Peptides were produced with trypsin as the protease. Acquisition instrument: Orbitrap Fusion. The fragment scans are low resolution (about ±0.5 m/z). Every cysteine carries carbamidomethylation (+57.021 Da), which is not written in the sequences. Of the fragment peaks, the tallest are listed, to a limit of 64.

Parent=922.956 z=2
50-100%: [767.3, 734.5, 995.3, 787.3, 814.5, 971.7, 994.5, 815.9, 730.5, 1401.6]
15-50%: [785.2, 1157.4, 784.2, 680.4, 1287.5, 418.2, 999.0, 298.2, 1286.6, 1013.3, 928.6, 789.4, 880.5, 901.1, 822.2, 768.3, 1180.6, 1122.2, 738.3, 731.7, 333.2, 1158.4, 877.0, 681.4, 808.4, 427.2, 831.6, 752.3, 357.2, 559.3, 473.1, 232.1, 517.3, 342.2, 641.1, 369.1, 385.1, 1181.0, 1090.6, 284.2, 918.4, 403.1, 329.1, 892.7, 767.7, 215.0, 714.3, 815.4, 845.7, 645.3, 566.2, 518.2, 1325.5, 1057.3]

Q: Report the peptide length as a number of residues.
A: Residues: 16.

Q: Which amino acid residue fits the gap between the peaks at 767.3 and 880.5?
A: Between the peaks lies a gap of 113.2, matching leucine or isoleucine (L/I), for which the residue mass is 113.1.

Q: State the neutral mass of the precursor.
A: 1843.897 Da = 2 × (m/z − 1.00728).

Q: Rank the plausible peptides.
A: TTLQDEYNISYVSVGR (99%)

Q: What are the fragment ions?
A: 232.1 y2, 418.2 y4, 517.3 y5, 680.4 y6, 767.3 y7, 880.5 y8, 994.5 y9, 1157.4 y10, 1286.6 y11, 1401.6 y12, 559.3 b5, 215.0 y2-NH3, 298.2 b3-H2O, 427.2 b4-NH3, 1158.4 y10 isotope

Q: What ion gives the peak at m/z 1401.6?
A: The ion observed at m/z 1401.6 is y12. It represents the last 12 residues (DEYNISYVSVGR), charge 1+.

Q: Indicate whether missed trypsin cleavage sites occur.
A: No, none.

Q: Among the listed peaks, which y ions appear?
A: y2, y4, y5, y6, y7, y8, y9, y10, y11 and y12.

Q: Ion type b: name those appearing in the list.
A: b5.